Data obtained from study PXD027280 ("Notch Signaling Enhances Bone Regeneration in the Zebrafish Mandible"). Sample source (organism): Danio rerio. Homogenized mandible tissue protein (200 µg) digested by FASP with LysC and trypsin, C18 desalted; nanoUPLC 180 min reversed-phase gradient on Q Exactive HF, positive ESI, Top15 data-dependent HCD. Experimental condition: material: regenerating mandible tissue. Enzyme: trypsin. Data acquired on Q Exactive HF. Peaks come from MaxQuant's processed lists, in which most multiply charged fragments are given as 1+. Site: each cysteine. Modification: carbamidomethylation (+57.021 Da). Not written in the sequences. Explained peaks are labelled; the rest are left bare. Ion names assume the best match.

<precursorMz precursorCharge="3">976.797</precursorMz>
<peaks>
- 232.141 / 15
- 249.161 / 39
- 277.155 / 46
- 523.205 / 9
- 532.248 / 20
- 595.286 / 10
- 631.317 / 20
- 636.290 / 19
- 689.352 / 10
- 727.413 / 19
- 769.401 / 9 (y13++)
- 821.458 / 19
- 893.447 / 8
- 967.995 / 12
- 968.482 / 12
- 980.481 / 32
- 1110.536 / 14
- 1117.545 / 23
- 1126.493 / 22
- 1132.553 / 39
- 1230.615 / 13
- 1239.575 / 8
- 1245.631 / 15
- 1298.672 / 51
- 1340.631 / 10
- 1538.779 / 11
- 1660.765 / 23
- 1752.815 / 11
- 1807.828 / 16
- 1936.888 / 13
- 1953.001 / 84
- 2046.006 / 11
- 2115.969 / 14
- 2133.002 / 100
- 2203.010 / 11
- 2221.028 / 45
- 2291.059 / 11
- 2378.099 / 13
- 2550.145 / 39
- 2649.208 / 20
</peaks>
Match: SQM[Oxidation]SGSVNVEVDAAPQVDLNHVM[Oxidation]AEIR (confidence 60%)
Precursor neutral mass: 2927.369 Da